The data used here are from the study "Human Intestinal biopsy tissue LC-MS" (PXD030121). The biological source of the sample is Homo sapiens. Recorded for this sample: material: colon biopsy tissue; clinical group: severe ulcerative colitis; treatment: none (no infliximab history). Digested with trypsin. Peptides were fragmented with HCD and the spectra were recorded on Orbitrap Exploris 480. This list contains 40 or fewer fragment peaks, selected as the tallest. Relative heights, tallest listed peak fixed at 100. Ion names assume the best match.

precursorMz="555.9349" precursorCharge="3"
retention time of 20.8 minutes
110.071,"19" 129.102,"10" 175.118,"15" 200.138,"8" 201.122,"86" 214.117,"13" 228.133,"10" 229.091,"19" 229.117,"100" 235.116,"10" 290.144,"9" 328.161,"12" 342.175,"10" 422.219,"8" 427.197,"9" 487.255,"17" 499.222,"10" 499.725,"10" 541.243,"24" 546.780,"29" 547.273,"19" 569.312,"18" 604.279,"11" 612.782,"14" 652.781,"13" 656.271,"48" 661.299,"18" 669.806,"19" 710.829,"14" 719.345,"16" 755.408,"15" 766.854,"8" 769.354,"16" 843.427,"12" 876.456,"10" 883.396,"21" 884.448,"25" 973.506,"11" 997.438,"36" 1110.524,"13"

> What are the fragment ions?
ion	m/z
imm. H	110.071
y1	175.118
int(NL-CO)	200.138
a2	201.122
int(VN)	214.117
int(NL)	228.133
int(NN)	229.091
b2	229.117
y2	290.144
int(VNN)	328.161
int(NNL)	342.175
y8(2+)	499.222
y8(2+) isotope	499.725
y4	541.243
y10(2+)	612.782
y5	656.271
y11-NH3(2+)	661.299
y11(2+)	669.806
y12-NH3(2+)	710.829
y12(2+)	719.345
y6	769.354
y7	883.396
y8	997.438
y9	1110.524

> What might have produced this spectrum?
VEVNNLNNLN[Deamidated]NHDR (95%)

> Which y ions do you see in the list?
y1, y2, y4, y5, y6, y7, y8, y9, y10, y11 and y12.